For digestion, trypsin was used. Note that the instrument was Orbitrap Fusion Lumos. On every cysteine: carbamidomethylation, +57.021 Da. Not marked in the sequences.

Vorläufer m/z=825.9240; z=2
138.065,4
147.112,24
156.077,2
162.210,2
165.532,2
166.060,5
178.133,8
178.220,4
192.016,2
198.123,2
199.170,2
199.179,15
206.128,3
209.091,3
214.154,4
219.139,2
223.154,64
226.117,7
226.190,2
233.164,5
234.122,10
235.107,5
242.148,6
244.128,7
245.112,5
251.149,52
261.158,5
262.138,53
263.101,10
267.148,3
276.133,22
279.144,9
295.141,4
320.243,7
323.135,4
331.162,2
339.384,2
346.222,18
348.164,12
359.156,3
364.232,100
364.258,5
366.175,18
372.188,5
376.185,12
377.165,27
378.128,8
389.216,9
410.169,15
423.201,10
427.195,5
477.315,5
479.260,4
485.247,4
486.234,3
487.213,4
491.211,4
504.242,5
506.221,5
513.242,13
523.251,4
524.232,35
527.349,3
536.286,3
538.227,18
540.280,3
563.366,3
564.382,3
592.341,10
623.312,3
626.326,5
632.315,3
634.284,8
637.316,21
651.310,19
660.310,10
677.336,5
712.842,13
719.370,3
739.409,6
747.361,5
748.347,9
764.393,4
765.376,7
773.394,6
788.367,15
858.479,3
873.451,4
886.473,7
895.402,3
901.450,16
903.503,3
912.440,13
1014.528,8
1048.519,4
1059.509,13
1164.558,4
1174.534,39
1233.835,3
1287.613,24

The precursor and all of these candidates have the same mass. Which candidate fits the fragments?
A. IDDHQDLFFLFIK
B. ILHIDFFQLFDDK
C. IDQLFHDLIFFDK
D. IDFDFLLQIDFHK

(B)
Matching the b and y ions to the spectrum gives 1 for A, 17 for B, 2 for C and 3 for D.

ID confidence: 0.99
Annotated peaks: 147.112 (y1), 199.179 (a2), 214.154 (internal-QL-CO), 223.154 (internal-LH-CO), 233.164 (internal-LF-CO), 235.107 (internal-DF-CO), 242.148 (internal-QL), 244.128 (y2-H2O), 245.112 (y2-NH3), 251.149 (internal-LH), 261.158 (internal-LF), 262.138 (y2), 263.101 (internal-DF), 267.148 (internal-FF-CO), 276.133 (internal-FQ), 295.141 (internal-FF), 346.222 (b3-H2O), 359.156 (y3-H2O), 364.232 (b3), 366.175 (internal-HID), 376.185 (internal-IDF), 377.165 (y3), 378.128 (internal-FDD), 389.216 (internal-FQL), 410.169 (internal-DFF), 423.201 (internal-FFQ), 477.315 (b4), 479.260 (internal-LHID), 491.211 (internal-LFDD), 504.242 (internal-QLFD), 506.221 (y4-H2O), 513.242 (internal-HIDF), 523.251 (internal-IDFF), 524.232 (y4), 536.286 (internal-FFQL), 538.227 (internal-DFFQ), 592.341 (b5), 637.316 (y5), 712.842 (y11(2+)), 739.409 (b6), 747.361 (y6-H2O), 748.347 (y6-NH3), 765.376 (y6), 858.479 (a7), 886.473 (b7), 912.440 (y7), 1014.528 (b8), 1059.509 (y8), 1174.534 (y9), 1287.613 (y10)